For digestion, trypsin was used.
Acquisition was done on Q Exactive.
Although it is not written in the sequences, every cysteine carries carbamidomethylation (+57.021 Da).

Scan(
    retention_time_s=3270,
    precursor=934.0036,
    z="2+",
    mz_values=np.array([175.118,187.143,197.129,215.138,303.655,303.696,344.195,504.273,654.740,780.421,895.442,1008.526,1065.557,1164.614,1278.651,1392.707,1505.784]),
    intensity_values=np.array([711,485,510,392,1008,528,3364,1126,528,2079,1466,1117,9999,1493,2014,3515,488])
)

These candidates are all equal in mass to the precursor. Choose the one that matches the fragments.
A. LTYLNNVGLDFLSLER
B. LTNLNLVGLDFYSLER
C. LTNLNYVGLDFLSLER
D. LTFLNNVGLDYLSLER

D, LTFLNNVGLDYLSLER. Ion matches (b and y): 3 for A, 3 for B, 3 for C and 11 for D.

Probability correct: 99%
Peak identities: y1 at 175.118; a2 at 187.143; b2-H2O at 197.129; b2 at 215.138; b3-H2O at 344.195; y4 at 504.273; y6 at 780.421; y7 at 895.442; y8 at 1008.526; y9 at 1065.557; y10 at 1164.614; y11 at 1278.651; y12 at 1392.707; y13 at 1505.784